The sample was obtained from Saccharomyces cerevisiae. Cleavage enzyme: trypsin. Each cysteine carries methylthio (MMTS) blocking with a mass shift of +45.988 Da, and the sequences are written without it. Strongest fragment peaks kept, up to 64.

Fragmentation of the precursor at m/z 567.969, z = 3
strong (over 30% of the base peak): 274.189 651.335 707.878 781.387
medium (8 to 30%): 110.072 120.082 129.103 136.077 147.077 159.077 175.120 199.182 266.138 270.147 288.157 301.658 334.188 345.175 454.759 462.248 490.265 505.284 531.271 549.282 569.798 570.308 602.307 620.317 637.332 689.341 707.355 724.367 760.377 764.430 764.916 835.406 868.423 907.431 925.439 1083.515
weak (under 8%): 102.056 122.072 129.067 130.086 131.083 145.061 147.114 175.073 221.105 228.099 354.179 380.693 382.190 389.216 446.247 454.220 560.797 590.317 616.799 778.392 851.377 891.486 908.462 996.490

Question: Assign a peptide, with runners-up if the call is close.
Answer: SSIIYETPAPSRQPR [99%]

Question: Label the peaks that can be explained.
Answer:
102.056 → immonium E
136.077 → immonium Y
147.077 → a(2)
175.073 → b(2)
175.120 → y(1)
270.147 → b(3)-H2O
288.157 → b(3)
446.247 → y(8)-NH3++
454.759 → y(8)++
505.284 → y(9)++
560.797 → y(10)-H2O++
569.798 → y(10)++
651.335 → y(11)++
707.355 → b(13)-NH3++
707.878 → y(12)++
764.430 → y(13)++
891.486 → y(8)-NH3

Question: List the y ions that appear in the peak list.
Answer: y1, y8, y9, y10, y11, y12 and y13.

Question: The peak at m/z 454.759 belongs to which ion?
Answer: The annotation at m/z 454.759 is y(8)++, which stands for the last 8 residues (PAPSRQPR), charge 2+.

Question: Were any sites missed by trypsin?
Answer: Missed after R12; count 1.